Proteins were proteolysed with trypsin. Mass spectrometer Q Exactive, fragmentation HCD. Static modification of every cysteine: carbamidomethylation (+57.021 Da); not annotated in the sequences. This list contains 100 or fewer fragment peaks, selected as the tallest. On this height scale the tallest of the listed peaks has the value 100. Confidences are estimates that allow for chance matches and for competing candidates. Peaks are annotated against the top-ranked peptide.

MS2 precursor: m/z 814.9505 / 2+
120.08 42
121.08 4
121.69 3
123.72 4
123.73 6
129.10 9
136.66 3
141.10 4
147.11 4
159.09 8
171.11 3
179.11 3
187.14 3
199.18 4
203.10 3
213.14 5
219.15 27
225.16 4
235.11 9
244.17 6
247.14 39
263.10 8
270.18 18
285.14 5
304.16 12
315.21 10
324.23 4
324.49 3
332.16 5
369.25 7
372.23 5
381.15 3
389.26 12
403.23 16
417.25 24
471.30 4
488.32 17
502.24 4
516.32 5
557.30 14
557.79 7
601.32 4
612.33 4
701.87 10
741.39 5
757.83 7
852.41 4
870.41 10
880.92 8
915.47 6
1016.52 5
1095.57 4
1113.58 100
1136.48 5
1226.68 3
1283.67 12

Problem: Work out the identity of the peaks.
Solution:
ion	m/z
y1	147.11
y2	244.17
y4	502.24
y5	601.32
y9	915.47
y10	1016.52
y11	1113.58
y11++	557.30
y12	1226.68
y13	1283.67
b2	247.14
b4	403.23
b5	516.32
y1-H2O	129.10
y11-H2O	1095.57
a2	219.15
a5	488.32
GL internal	171.11
TT internal	203.10
VGL internal	270.18
FVG internal	304.16
FVGL internal	417.25
immonium F	120.08

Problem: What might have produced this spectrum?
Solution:
1. VFVGLPTTGGVVEEPK, almost certain

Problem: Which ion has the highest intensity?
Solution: m/z 1113.58 is assigned as y11, that is, the last 11 residues (PTTGGVVEEPK), charge 1+.

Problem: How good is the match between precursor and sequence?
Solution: Theory gives m/z 814.9483; the error is then +2.7 ppm.